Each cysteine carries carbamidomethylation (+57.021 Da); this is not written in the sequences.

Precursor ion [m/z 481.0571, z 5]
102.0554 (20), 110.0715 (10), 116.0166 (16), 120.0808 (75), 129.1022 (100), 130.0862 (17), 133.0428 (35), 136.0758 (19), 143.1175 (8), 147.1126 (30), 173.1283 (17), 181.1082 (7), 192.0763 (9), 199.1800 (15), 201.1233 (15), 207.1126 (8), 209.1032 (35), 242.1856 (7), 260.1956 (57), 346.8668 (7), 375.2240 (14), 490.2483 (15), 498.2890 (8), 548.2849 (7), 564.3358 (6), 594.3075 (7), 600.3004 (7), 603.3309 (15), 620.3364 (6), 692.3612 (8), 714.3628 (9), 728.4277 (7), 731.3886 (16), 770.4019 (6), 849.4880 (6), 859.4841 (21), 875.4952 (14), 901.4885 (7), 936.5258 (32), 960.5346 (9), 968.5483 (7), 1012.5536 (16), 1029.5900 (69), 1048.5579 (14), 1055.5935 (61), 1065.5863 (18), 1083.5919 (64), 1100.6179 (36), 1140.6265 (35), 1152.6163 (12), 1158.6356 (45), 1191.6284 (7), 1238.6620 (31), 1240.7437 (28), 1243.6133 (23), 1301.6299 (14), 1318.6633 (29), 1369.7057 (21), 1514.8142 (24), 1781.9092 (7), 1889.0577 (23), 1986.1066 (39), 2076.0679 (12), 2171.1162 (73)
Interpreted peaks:
- 147.1126: y1
- 260.1956: y2
- 375.2240: y3
- 490.2483: y4
- 603.3309: y5
- 731.3886: y6
- 859.4841: y7
- 1029.5900: y9
- 1158.6356: y10
- 1318.6633: y11
- 209.1032: b2
- 849.4880: b8
- 936.5258: b9
- 1083.5919: b10
- 1243.6133: b11
- 129.1022: y1-18
- 130.0862: y1-17
- 242.1856: y2-18
- 714.3628: y6-17
- 1012.5536: y9-17
- 1140.6265: y10-18
- 1301.6299: y11-17
- 1065.5863: b10-18
- 1781.9092: b16-17
- 181.1082: a2
- 1055.5935: a10
- 102.0554: imm E
- 110.0715: imm H
- 120.0808: imm F
- 133.0428: imm C(cam)
Best hit: AHGKKVLDSFCEGLKQLDDLK
Reliability: 99%
PTMs: only the fixed ones
Theoretical neutral mass: 2400.2471 Da
Bonds covered: 13 of 20
From protein: Hemoglobin fetal subunit beta (P02081)
Protein positions: 61-81
Precursor neutral mass: 2400.249 Da
Stretches of unproven order: A1-H2, G3-D8, G13-L14

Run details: Sample organism: Mus musculus. Protein digestion was performed with trypsin. Which instrument? Q Exactive.